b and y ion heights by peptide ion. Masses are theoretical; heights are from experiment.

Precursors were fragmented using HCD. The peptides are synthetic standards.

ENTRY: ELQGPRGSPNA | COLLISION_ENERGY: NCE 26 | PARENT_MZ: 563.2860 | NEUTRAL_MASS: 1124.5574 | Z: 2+
  peak_mz         I annotation
  243.134       240        b2
  301.151       970        y3
  371.193       160        b3
  442.223       550    y9(2+)
  461.741       140    b9(2+)
  518.762       260   b10(2+)
  698.358       210        y7
  755.379      1000        y8
  825.421       470        b8
  883.438       490        y9
$$$$

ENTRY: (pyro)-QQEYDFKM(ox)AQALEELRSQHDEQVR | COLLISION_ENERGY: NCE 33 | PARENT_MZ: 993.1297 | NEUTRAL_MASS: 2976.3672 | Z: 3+
  peak_mz         I annotation
  175.119       390        y1
  240.098       800        b2
  274.187        50        y2
  369.140      1000        b3
  402.246       130        y3
  531.289       690        y4
  532.204       160        b4
  634.329       300   y10(2+)
  646.315        90        y5
  647.231       290        b5
  698.850       180   y11(2+)
  763.371       120   y12(2+)
  783.374        90        y6
  794.299        40        b6
  819.913       150   y13(2+)
  855.432       300   y14(2+)
  911.433       150        y7
  919.461       270   y15(2+)
  954.980       630   y16(2+)
  998.465       150        y8
 1028.497       200   y17(2+)
 1092.545        80   y18(2+)
$$$$

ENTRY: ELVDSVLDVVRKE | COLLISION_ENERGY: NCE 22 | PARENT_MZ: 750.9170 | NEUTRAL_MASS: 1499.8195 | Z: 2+
  peak_mz         I annotation
  148.060      1000        y1
  243.134       469        b2
  276.155       250        y2
  342.202       188        b3
  432.257       281        y3
  457.229       219        b4
  522.806       156    y9(2+)
  531.325       188        y4
  544.261       156        b5
  580.320       281   y10(2+)
  629.854       781   y11(2+)
  630.393       594        y5
  643.330       281        b6
  677.390       750   b12(2+)
  686.396       469   y12(2+)
  745.420       656        y6
  858.504       594        y7
  871.441       375        b8
  957.573       188        y8
 1159.632       562       y10
 1225.679       250       b11
 1258.700       219       y11
$$$$

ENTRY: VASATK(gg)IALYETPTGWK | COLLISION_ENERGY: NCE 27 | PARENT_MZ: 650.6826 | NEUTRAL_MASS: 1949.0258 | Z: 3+
  peak_mz         I annotation
  147.113       170        y1
  171.113       530        b2
  258.145       110        b3
  294.661        50    y5(2+)
  329.182        40        b4
  390.214        90        y3
  491.237        90    y8(2+)
  588.314       640        y5
  631.343        80   b11(2+)
  672.367        90        b6
  689.362       610        y6
  760.909       140   y12(2+)
  785.452       110        b7
  811.433       150   y13(2+)
  818.404       760        y7
  846.951        90   y14(2+)
  856.489       260        b8
  890.467       340   y15(2+)
  925.986       140   y16(2+)
  969.573       190        b9
  981.468      1000        y8
 1094.552       450        y9
 1165.589       540       y10
 1278.673       170       y11
$$$$

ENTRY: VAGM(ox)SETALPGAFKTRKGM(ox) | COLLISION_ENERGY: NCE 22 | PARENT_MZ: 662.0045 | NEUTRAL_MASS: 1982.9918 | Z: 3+
  peak_mz         I annotation
  166.053       120        y1
  171.113       380        b2
  228.134       150        b3
  375.170       310        b4
  462.202        60        b5
  554.800       320   y10(2+)
  591.244        80        b6
  608.318        60        y5
  611.342       140   y11(2+)
  646.861       210   y12(2+)
  697.385       590   y13(2+)
  761.906       330   y14(2+)
  805.422      1000   y15(2+)
  876.413        60        b9
  878.940       140   y16(2+)
  907.450       900   y17(2+)
  909.980        50   b18(2+)
  942.969       180   y18(2+)
 1030.487        30       b11
 1108.593        50       y10
$$$$